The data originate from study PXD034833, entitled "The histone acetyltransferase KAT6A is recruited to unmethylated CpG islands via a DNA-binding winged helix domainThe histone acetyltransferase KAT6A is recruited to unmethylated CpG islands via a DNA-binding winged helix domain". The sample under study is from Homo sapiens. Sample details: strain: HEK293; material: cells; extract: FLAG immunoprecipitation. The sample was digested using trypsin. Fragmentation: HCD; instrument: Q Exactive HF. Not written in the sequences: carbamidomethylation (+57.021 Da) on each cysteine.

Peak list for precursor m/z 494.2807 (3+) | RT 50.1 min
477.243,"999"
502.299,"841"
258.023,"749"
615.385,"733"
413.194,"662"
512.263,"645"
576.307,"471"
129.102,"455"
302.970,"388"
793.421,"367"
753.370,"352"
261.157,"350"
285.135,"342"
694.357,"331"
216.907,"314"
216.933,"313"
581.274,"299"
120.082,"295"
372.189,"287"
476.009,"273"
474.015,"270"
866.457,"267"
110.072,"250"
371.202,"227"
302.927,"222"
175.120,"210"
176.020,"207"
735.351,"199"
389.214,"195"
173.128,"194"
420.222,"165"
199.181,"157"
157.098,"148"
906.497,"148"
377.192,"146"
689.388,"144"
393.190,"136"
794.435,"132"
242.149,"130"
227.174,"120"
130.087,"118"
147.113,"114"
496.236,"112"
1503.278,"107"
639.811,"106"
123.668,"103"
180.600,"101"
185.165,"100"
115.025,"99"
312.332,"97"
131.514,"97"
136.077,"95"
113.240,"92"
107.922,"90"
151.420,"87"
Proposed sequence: FHQVPSGIILQNK
How sure: high, 99%
Calculated monoisotopic mass: 1479.8198 Da
Error: +0.3 ppm
Explained intensity: 43%
Bonds covered: 9 of 12
Taxon: Homo sapiens
Neutral mass: 1479.820 Da
Explained peaks: {"y1": 147.113, "y2": 261.157, "y3": 389.214, "y4": 502.299, "y5": 615.385, "b2": 285.135, "b3": 413.194, "b4": 512.263, "b7": 753.370, "b7^2+": 377.192, "b8": 866.457, "y1-H2O": 129.102, "y1-NH3": 130.087, "y3-H2O": 371.202, "y3-NH3": 372.189, "imm. H": 110.072, "imm. F": 120.082}